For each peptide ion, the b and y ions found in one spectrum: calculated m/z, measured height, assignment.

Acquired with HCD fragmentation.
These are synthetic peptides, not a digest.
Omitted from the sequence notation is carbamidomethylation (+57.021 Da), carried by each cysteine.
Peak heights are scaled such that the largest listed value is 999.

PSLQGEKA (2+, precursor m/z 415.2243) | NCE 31
m/z 185.09 intensity 559 label b2
m/z 218.15 intensity 529 label y2
m/z 298.18 intensity 110 label b3
m/z 404.21 intensity 410 label y4
m/z 426.23 intensity 130 label b4
m/z 532.27 intensity 270 label y5
m/z 612.30 intensity 120 label b6
m/z 645.36 intensity 410 label y6
m/z 732.39 intensity 999 label y7

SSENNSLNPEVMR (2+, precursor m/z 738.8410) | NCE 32
m/z 175.07 intensity 60 label b2
m/z 175.12 intensity 110 label y1
m/z 304.11 intensity 30 label b3
m/z 306.16 intensity 150 label y2
m/z 405.23 intensity 120 label y3
m/z 418.16 intensity 30 label b4
m/z 532.20 intensity 40 label b5
m/z 534.27 intensity 30 label y4
m/z 619.23 intensity 30 label b6
m/z 631.32 intensity 999 label y5
m/z 745.37 intensity 559 label y6
m/z 858.45 intensity 350 label y7
m/z 945.48 intensity 340 label y8
m/z 1059.53 intensity 180 label y9
m/z 1173.57 intensity 140 label y10
m/z 1302.61 intensity 20 label y11

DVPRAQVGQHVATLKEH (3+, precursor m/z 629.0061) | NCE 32
m/z 156.08 intensity 999 label y1
m/z 215.10 intensity 63 label b2
m/z 285.12 intensity 127 label y2
m/z 413.21 intensity 79 label y3
m/z 467.76 intensity 143 label y8(2+)
m/z 468.26 intensity 63 label b4
m/z 476.25 intensity 16 label b9(2+)
m/z 526.30 intensity 48 label y4
m/z 531.79 intensity 16 label y9(2+)
m/z 544.78 intensity 523 label b10(2+)
m/z 594.32 intensity 174 label b11(2+)
m/z 627.35 intensity 79 label y5
m/z 629.84 intensity 143 label b12(2+)
m/z 667.35 intensity 48 label b6
m/z 680.36 intensity 159 label b13(2+)
m/z 698.38 intensity 349 label y6
m/z 736.90 intensity 32 label b14(2+)
m/z 766.42 intensity 48 label b7
m/z 797.45 intensity 190 label y7
m/z 800.95 intensity 48 label b15(2+)
m/z 823.44 intensity 95 label b8
m/z 835.96 intensity 95 label y15(2+)
m/z 865.47 intensity 159 label b16(2+)
m/z 934.51 intensity 48 label y8
m/z 951.50 intensity 380 label b9
m/z 1088.56 intensity 32 label b10

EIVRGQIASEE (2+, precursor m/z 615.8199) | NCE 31
m/z 148.06 intensity 659 label y1
m/z 243.13 intensity 110 label b2
m/z 277.10 intensity 260 label y2
m/z 342.20 intensity 90 label b6(2+)
m/z 364.14 intensity 360 label y3
m/z 398.74 intensity 120 label b7(2+)
m/z 434.26 intensity 90 label b8(2+)
m/z 435.17 intensity 150 label y4
m/z 477.77 intensity 60 label b9(2+)
m/z 498.30 intensity 100 label b4
m/z 542.29 intensity 10 label b10(2+)
m/z 548.26 intensity 40 label y5
m/z 555.32 intensity 40 label b5
m/z 683.38 intensity 380 label b6
m/z 796.47 intensity 609 label b7
m/z 867.50 intensity 999 label b8
m/z 889.44 intensity 80 label y8
m/z 954.54 intensity 519 label b9
m/z 988.51 intensity 130 label y9
m/z 1083.58 intensity 290 label b10

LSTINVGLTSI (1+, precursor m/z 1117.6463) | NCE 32
m/z 132.10 intensity 31 label y1
m/z 201.12 intensity 125 label b2
m/z 219.13 intensity 156 label y2
m/z 302.17 intensity 468 label b3
m/z 320.18 intensity 281 label y3
m/z 415.26 intensity 343 label b4
m/z 433.27 intensity 78 label y4
m/z 490.29 intensity 125 label y5
m/z 529.30 intensity 593 label b5
m/z 589.36 intensity 265 label y6
m/z 628.37 intensity 999 label b6
m/z 685.39 intensity 624 label b7
m/z 703.40 intensity 172 label y7
m/z 798.47 intensity 312 label b8
m/z 899.52 intensity 125 label b9
m/z 986.55 intensity 62 label b10

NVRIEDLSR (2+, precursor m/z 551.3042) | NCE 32
m/z 175.12 intensity 400 label y1
m/z 214.12 intensity 100 label b2
m/z 262.15 intensity 50 label y2
m/z 364.19 intensity 20 label b6(2+)
m/z 370.22 intensity 110 label b3
m/z 375.24 intensity 999 label y3
m/z 444.75 intensity 40 label y7(2+)
m/z 464.25 intensity 20 label b8(2+)
m/z 483.30 intensity 10 label b4
m/z 490.26 intensity 140 label y4
m/z 494.28 intensity 60 label y8(2+)
m/z 612.35 intensity 110 label b5
m/z 619.30 intensity 150 label y5
m/z 727.37 intensity 939 label b6
m/z 732.39 intensity 260 label y6
m/z 840.46 intensity 130 label b7
m/z 927.49 intensity 130 label b8

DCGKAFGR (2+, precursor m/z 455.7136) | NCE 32
m/z 175.12 intensity 669 label y1
m/z 232.14 intensity 110 label y2
m/z 276.06 intensity 170 label b2
m/z 289.67 intensity 40 label y5(2+)
m/z 318.18 intensity 130 label y6(2+)
m/z 333.09 intensity 50 label b3
m/z 379.21 intensity 300 label y3
m/z 398.20 intensity 789 label y7(2+)
m/z 450.25 intensity 809 label y4
m/z 532.22 intensity 40 label b5
m/z 578.34 intensity 210 label y5
m/z 635.36 intensity 999 label y6